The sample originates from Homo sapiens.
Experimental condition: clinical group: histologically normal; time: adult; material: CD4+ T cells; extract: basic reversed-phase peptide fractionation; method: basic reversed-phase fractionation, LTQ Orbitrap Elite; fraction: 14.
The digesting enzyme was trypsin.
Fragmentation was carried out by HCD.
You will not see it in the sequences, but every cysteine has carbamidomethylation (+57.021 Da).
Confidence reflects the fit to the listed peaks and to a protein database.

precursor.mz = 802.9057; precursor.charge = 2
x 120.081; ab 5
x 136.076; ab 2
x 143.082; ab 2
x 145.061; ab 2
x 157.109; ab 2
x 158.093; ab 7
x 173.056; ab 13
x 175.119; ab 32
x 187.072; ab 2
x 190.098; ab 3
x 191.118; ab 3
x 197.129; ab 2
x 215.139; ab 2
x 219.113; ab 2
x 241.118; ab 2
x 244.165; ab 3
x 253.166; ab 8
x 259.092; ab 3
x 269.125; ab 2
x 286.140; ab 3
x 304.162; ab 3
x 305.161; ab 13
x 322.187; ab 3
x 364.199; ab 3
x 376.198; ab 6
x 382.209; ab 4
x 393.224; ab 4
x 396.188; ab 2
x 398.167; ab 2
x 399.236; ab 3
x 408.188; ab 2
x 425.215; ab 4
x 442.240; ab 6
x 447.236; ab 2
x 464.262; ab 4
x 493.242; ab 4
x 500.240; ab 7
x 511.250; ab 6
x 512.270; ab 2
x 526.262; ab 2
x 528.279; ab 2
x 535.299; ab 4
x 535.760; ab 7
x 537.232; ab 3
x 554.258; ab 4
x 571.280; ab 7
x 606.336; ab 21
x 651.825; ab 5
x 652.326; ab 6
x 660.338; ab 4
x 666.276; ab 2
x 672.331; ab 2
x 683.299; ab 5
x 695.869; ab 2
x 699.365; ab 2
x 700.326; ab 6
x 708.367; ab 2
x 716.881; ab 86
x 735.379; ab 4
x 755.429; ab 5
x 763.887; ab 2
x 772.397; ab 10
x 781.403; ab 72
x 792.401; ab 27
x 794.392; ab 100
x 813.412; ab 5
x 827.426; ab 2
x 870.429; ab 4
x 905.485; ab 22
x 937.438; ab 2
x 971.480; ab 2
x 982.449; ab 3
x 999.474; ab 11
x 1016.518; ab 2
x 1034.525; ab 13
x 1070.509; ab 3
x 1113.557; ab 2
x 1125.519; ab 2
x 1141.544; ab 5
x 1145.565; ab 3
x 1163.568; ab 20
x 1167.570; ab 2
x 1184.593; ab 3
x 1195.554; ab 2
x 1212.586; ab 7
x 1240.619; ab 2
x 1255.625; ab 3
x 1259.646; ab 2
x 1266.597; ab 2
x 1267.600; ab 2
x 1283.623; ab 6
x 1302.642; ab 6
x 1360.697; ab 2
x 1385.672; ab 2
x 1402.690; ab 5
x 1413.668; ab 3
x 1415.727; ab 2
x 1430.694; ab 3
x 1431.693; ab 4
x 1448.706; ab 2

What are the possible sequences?
(+43.01)-ELREELGEAAAAFR (99%)

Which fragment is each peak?
120.081 (Imm-F), 143.082 (AA internal), 145.061 (a1), 157.109 (y1-H2O), 158.093 (y1-NH3), 173.056 (b1), 175.119 (y1), 187.072 (GE internal), 191.118 (AF-CO internal), 219.113 (AF internal), 259.092 (EE internal), 286.140 (b2), 305.161 (y2-NH3), 322.187 (y2), 376.198 (y3-NH3), 393.224 (y3), 399.236 (LRE internal), 425.215 (b3-NH3), 442.240 (b3), 447.236 (y4-NH3), 464.262 (y4), 500.240 (b8++), 528.279 (LREE internal), 535.299 (y5), 535.760 (b9++), 554.258 (b4-NH3), 571.280 (b4), 606.336 (y6), 651.825 (y12-NH3++), 652.326 (y12-NH3++ 13C), 660.338 (y12++), 672.331 (a5), 683.299 (b5-NH3), 700.326 (b5), 708.367 (y13-NH3++), 716.881 (y13++), 735.379 (y7), 792.401 (y8), 794.392 (parent-NH3++), 813.412 (b6), 870.429 (b7), 905.485 (y9), 971.480 (a8), 982.449 (b8-NH3), 999.474 (b8), 1016.518 (y10-H2O), 1034.525 (y10), 1070.509 (b9), 1113.557 (a10), 1141.544 (b10), 1145.565 (y11-H2O), 1163.568 (y11), 1184.593 (a11), 1195.554 (b11-NH3), 1212.586 (b11), 1255.625 (a12), 1266.597 (b12-NH3), 1267.600 (b12-NH3 13C), 1283.623 (b12), 1302.642 (y12-NH3), 1402.690 (a13), 1413.668 (b13-NH3), 1415.727 (y13-NH3), 1430.694 (b13), 1431.693 (b13 13C)

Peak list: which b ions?
b1, b2, b3, b4, b5, b6, b7, b8, b9, b10, b11, b12 and b13.

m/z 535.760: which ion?
The ion b9++ accounts for m/z 535.760: the first 9 residues (ELREELGEA), charge 2+.

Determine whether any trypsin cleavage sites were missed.
Number missed: 1, directly after R3.

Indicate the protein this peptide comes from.
U8 snoRNA-decapping enzyme (NUDT16, Q96DE0), residues 76 to 89.